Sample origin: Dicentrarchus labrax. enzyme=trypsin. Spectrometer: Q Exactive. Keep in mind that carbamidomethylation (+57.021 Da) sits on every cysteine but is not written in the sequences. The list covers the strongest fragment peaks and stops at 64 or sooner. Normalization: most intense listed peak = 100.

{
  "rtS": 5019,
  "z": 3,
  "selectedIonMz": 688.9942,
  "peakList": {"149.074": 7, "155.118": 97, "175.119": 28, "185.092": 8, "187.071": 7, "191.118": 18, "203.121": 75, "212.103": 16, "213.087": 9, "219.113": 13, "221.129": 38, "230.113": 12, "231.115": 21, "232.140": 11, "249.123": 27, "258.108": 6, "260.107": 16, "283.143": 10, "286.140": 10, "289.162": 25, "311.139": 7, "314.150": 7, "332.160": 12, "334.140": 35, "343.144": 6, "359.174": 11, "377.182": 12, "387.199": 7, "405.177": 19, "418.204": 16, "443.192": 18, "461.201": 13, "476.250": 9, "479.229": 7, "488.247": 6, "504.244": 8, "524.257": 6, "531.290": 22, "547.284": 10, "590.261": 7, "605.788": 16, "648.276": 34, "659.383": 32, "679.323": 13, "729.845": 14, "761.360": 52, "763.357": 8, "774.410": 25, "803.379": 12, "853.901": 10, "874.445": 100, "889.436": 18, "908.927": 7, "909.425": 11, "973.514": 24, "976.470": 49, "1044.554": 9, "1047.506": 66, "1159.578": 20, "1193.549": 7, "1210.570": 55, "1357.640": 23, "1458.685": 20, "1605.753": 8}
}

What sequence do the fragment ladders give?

Since the precursor at m/z 688.9942 has charge 3+, its neutral mass is 2063.961 Da.

With water plus a proton (19.018) as the starting point, the y ladder from the C-terminus reads:
y1 175.119: +156.101 = R
y2 289.162: +114.043 = N
y3 418.204: +129.042 = E
y4 531.290: +113.086 = L/I
y5 659.383: +128.093 = K
y6 774.410: +115.027 = D
y7 889.436: +115.026 = D
y8 976.470: +87.034 = S
y9 1047.506: +71.036 = A
y10 1210.570: +163.064 = Y
y11 1357.640: +147.070 = F
y12 1458.685: +101.045 = T
y13 1605.753: +147.068 = F
Gap between the last y ion and the whole peptide (MH+): 459.22 = a gap (residues unknown)

Series: b; read from: N-terminus; start: a proton (1.007):
b2 231.115: +230.108 = a gap consistent with E + T, or M + V
b3 359.174: +128.059 = Q

The complement of y 1605.753 lies 101.05 from b 359.174: T

Sequence with mass gaps: [230.108]QTFTFYASDDKLENR. Any L could be I.

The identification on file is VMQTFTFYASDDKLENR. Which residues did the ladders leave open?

VM weighs 230.109, for the gap of 230.108.
Calculated mass 2063.962 Da; observed 2063.961 Da.

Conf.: firm
Interpreted peaks: 175.119 y1, 289.162 y2, 418.204 y3, 531.290 y4, 659.383 y5, 774.410 y6, 889.436 y7, 976.470 y8, 1047.506 y9, 524.257 y9²⁺, 1210.570 y10, 605.788 y10²⁺, 1357.640 y11, 679.323 y11²⁺, 1458.685 y12, 729.845 y12²⁺, 1605.753 y13, 803.379 y13²⁺, 853.901 y14²⁺, 231.115 b2, 359.174 b3, 1193.549 y10-NH3, 908.927 y15-H2O²⁺, 909.425 y15-NH3²⁺, 443.192 b4-NH3, 590.261 b5-NH3, 203.121 a2, 212.103 int(QT-H2O), 221.129 int(TF-CO), 230.113 int(QT), 249.123 int(TF), 260.107 int(MQ), 283.143 int(FY-CO), 311.139 int(FY), 377.182 int(QTF)